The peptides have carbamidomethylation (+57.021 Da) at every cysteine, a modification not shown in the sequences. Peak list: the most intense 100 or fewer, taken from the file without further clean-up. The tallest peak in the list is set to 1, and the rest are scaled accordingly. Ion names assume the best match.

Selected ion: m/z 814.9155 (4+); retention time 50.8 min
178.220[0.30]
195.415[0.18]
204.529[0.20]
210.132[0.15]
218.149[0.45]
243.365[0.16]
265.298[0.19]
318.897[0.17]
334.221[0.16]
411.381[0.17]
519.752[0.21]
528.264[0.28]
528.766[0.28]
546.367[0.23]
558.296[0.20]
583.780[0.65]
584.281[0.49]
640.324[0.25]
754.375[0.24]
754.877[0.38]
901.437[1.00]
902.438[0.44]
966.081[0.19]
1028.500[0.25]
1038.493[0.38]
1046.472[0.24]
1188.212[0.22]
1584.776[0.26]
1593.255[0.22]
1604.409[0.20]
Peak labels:
* 218.149 = y(2) +AK
* 558.296 = b(4)
* 901.437 = b(7) +EVD
* 1038.493 = b(8) +H
* 519.752 = b(8)++
* 583.780 = b(9)++ +Q
* 640.324 = b(10)++ +I
* 754.375 = b(12)++ +LD
* 584.281 = b(9)++ M+1
* 754.877 = b(12)++ M+1
* 902.438 = b(7) M+1
Candidate: [Delta:H(2)C(2)]-FRLDEVDHQILDM[Oxidation]LIDNTRVPFTDIAK
Est. probability: 0.35

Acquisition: Source species: Flavobacterium johnsoniae UW101. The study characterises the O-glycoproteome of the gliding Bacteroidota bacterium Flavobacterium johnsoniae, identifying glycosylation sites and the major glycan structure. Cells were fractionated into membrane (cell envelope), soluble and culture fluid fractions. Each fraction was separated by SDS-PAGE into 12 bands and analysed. Sample details: strain: UW101; material: soluble fraction; extract: SDS-PAGE gel bands, trypsin digest. Protease: trypsin. The data come from Orbitrap Fusion Lumos.